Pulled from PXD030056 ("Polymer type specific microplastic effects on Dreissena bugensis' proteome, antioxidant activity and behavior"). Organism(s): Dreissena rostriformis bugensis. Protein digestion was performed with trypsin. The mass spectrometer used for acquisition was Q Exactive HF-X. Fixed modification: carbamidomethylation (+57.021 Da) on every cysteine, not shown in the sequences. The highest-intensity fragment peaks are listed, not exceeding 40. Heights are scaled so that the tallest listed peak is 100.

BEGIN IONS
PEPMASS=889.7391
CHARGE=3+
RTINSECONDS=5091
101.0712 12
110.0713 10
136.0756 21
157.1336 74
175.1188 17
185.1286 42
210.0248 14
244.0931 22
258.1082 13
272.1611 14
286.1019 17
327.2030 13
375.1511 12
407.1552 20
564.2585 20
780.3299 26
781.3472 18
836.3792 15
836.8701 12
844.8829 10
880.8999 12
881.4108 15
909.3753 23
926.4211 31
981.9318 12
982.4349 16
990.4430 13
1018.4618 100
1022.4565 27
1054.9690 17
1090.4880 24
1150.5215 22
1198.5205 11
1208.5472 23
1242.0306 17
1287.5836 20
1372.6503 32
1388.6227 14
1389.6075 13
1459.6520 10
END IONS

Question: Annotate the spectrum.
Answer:
a2+	157.13
b2+	185.13
y16++	926.42
y9+	1022.46
y7+	780.33
y19++	1090.49
y8+	909.38
b11+	1208.55
y10+	1150.52
immonium Y	136.08
y5+	564.26
y11+	1287.58
y18++	1054.97
y22++	1242.03
y1+	175.12
y17-NH3++ isotope	982.43
y15-NH3++	836.38
y12+	1388.62
b3+	272.16
y17++	990.44
EQ internal	258.11
immonium Q	101.07
y17-NH3++	981.93
SSEA internal	375.15
y21++	1198.52
y15++	844.88
y13+	1459.65
immonium H	110.07

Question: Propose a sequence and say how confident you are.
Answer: ALSSEAEQYQTATHQLESEGSNMR
Assignment confidence: very strong

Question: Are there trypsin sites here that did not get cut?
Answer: No site was missed.

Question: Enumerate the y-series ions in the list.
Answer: y1, y5, y7, y8, y9, y10, y11, y12, y13, y15, y16, y17, y18, y19, y21 and y22.

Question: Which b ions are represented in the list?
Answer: b2, b3 and b11.

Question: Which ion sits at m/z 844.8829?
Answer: m/z 844.8829: y15++, the last 15 residues (QTATHQLESEGSNMR), charge 2+.